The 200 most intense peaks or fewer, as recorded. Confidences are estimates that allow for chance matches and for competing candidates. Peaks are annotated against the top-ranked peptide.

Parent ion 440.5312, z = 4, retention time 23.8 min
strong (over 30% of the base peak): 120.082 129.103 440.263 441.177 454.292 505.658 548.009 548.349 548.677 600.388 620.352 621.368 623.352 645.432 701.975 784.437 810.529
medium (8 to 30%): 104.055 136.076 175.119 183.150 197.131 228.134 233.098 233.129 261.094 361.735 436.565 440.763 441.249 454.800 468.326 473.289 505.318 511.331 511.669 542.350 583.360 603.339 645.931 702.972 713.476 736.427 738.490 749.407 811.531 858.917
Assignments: 600.388 y5, 713.476 y6 +I, 810.529 y7 +P, 454.292 y8^2+ +P, 645.432 y11^2+ +IRI, 701.975 y12^2+ +I, 468.326 y12^3+, 511.331 y13^3+ +E, 228.134 b2 +VQ, 129.103 y1-H2O, 583.360 y5-NH3, 511.669 y13^3+ isotope, 645.931 y11^2+ isotope, 811.531 y7 isotope
Peptide: VQEIIRIPPITRVPK
Estimated confidence: almost certain, 99%
Alternative assignments: none
Mods: none; Formula: C81H143N23O20; Precursor mass error: +4.4 ppm; Explained intensity: 29%; Bonds covered: 7 of 14; Protein's organism: Acididesulfobacillus acetoxydans; Observed mass: 1758.096 Da

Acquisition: Source species: Acididesulfobacillus acetoxydans. Sample details: strain: DSM 29876; material: cells; medium: anoxic basal medium with glycerol and yeast extract; time: mid-exponential phase; treatment: nitrate as electron acceptor (20 mM nitrate). The digest was prepared with trypsin. Recorded with HCD fragmentation (instrument: Orbitrap Exploris 480).